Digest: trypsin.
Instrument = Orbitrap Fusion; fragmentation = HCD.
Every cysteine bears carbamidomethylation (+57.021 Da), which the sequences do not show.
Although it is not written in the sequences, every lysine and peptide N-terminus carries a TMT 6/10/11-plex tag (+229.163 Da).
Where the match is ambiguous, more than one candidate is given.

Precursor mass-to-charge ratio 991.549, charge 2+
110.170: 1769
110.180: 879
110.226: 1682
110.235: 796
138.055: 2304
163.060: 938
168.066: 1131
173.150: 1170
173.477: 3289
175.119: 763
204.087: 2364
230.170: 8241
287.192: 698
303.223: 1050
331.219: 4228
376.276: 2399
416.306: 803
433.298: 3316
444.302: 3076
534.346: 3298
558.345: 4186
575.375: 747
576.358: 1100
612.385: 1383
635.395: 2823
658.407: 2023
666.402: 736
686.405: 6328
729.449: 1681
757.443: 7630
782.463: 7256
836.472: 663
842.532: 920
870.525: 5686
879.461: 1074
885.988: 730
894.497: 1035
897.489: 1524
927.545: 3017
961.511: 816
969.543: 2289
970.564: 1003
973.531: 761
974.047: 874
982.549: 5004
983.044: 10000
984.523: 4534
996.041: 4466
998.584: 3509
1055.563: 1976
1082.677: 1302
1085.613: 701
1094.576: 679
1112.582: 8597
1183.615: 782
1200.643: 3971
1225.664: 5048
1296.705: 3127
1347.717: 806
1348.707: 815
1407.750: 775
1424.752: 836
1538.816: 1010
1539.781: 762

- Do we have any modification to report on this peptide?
  No, none.

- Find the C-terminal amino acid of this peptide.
  That is lysine (K).

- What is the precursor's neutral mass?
  From (m/z − 1.00728) × 2 we get 1981.083 Da.

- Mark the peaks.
  376.28 y1 +K; 433.30 y2 +G; 534.35 y3 +T; 635.40 y4 +T; 782.46 y5 +F; 897.49 y6 +D; 984.52 y7 +S; 1055.56 y8 +A; 1112.58 y9 +G; 1225.66 y10 +L; 1296.71 y11 +A; 1424.75 y12 +Q; 1538.82 y13 +N; 331.22 b1 +T; 444.30 b2 +L; 558.35 b3 +N; 686.41 b4 +Q; 757.44 b5 +A; 870.53 b6 +L; 927.55 b7 +G; 998.58 b8 +A; 1085.61 b9 +S; 1200.64 b10 +D; 1347.72 b11 +F; 1094.58 y9-H2O; 1183.62 b10-NH3; 303.22 a1; 416.31 a2; 658.41 a4; 729.45 a5; 842.53 a6; 982.55 precursor-H2O++; 983.04 precursor-NH3++; 230.17 intact tag

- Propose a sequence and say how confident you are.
  TLNQALGASDFTTGK 0.99

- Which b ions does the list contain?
  b1, b2, b3, b4, b5, b6, b7, b8, b9, b10 and b11.

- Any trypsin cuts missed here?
  There are none.

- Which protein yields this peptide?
  Uncharacterized protein (CHLRE_09g392867v5, A0A2K3DCH9), residues 2430 to 2444 (not unique: other genes encoding it, 1).